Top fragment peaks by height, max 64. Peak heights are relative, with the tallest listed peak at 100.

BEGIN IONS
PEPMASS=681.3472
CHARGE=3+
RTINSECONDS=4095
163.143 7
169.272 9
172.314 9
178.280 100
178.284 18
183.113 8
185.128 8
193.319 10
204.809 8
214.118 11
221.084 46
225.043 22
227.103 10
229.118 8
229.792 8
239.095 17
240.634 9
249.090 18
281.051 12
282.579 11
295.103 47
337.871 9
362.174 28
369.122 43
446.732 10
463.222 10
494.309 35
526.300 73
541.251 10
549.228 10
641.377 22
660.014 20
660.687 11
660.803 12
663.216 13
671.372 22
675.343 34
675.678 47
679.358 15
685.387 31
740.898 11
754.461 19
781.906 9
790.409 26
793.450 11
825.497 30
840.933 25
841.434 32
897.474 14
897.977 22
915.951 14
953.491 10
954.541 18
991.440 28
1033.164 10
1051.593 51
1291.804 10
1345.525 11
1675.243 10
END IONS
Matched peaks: y4 = 494.31, y5 +F = 641.38, y6 +L = 754.46, y7 +A = 825.50, y8 +E = 954.54, y9 +P = 1051.59, y9(2+) = 526.30, y14(2+) = 790.41, y15(2+) +T = 840.93, y16(2+) +I = 897.47, b2 +M[Oxidation]T = 249.09, b3 +I = 362.17, b4 +T = 463.22, b9 = 991.44, parent-CH4SO(3+) = 660.01, parent-H2O(3+) = 675.34, parent-NH3(3+) = 675.68, internal AL = 185.13, internal PE = 227.10, y15(2+)+i = 841.43, y16(2+)+i = 897.98
ID: M[Oxidation]TITLNGEDPEALFPHLK, very high
Error: +0.4 ppm
Matched intensity: 47%
From protein: Probable tRNA sulfurtransferase (thiI, O34595)
Residues: 50-67
Order not shown by the fragments: M1-T2, L5-D9, P15-K18

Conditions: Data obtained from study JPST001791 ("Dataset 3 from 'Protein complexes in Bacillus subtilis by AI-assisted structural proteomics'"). The biological source of the sample is Bacillus subtilis subsp. subtilis str. 168. Sample details: strain: 168; material: cells, soluble proteome; treatment: in-cell crosslinking with DSSO; extract: crosslinked peptides enriched by cation exchange and size exclusion chromatography. The digest was prepared with trypsin. Mass spectrometer used: Orbitrap Fusion Lumos.